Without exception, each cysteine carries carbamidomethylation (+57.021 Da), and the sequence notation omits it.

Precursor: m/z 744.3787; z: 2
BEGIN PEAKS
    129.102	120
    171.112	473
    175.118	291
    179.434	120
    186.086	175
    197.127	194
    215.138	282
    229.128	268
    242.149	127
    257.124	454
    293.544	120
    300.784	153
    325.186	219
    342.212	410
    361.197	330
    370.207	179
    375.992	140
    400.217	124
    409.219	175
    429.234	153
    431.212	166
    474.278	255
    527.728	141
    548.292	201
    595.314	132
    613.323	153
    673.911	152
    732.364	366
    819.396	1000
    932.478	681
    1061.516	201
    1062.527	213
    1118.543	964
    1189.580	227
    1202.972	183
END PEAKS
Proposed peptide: LGAGAGELSEELWR, 0.99
Modified residues: none | Chemical formula: C65H102N18O22 | Theoretical neutral mass: 1486.7416 Da | Precursor error: +0.8 ppm
Fragment ions: 171.11 (b2); 175.12 (y1); 186.09 (internal GAG); 242.15 (b3); 257.12 (internal GAGA); 342.21 (a5); 361.20 (y2); 370.21 (b5); 409.22 (b6-H2O); 474.28 (y3); 732.36 (y5); 819.40 (y6); 932.48 (y7); 1061.52 (y8); 1062.53 (y8 13C); 1118.54 (y9); 1189.58 (y10)

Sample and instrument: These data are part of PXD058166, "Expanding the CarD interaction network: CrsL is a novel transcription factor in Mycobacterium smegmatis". The sample was prepared from Mycolicibacterium smegmatis. Sample details: material: cells; genotype: wild type (untagged); time: stationary phase (24 h); medium: Middlebrook 7H9 with 0.2% glycerol and 0.05% Tween 80; extract: anti-FLAG immunoprecipitation eluate. Proteins were proteolysed with trypsin. Data were collected with HCD fragmentation on Orbitrap Fusion Lumos.